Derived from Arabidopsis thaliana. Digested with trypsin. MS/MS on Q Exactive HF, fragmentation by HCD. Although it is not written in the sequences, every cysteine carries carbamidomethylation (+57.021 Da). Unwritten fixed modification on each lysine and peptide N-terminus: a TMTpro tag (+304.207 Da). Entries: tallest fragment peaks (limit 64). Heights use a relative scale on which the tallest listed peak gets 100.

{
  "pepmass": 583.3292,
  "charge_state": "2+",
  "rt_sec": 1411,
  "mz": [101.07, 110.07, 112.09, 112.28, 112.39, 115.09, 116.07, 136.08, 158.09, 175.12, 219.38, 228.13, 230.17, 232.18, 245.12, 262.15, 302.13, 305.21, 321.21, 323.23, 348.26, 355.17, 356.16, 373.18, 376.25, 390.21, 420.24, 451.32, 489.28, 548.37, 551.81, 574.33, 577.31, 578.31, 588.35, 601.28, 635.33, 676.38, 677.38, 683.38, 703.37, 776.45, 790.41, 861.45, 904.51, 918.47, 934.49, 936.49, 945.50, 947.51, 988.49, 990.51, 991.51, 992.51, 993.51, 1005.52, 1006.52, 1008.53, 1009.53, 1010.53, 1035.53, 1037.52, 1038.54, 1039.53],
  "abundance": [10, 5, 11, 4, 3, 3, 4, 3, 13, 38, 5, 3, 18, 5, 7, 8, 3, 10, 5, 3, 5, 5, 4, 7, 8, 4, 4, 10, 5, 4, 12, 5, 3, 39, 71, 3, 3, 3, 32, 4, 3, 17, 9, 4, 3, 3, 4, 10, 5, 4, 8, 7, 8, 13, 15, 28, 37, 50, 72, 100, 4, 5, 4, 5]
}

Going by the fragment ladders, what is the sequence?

Precursor m/z 583.3292, charge 2+, neutral mass 1164.644 Da.

Starting from water plus a proton (19.018), the y series reads from the C-terminus:
y1 175.12: +156.10 = R
y2 262.15: +87.03 = S
y3 390.21: +128.06 = Q
y4 489.28: +99.07 = V
y5 588.35: +99.07 = V
y6 703.37: +115.02 = D
y7 790.41: +87.04 = S
Subtracting the last y ion from MH+: 375.24 = A with the terminal +304.21

b series, N-terminal residue first, counted from a proton (1.007):
b1 376.25: +375.24 = A with the terminal +304.21
b3 578.31: +202.06 = a gap consistent with A + M, or D + S
b4 677.38: +99.07 = V
b5 776.45: +99.07 = V
b6 904.51: +128.06 = Q
Subtract the last b ion from the whole peptide (MH+, less water): 243.13 = a gap consistent with R + S

The matched peptide is ASDVVQSR, calculated mass 1164.642 Da.

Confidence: confident
Peak labels: y1 at 175.12; y2 at 262.15; y3 at 390.21; y4 at 489.28; y5 at 588.35; y6 at 703.37; y7 at 790.41; b1 at 376.25; b3 at 578.31; b4 at 677.38; b5 at 776.45; b6 at 904.51; y1-NH3 at 158.09; y2-NH3 at 245.12; y3-NH3 at 373.18; a1 at 348.26; prec-H2O++ at 574.33; SDV internal at 302.13; Imm-Q at 101.07; Imm-R-NH3 at 112.09; tag ion at 305.21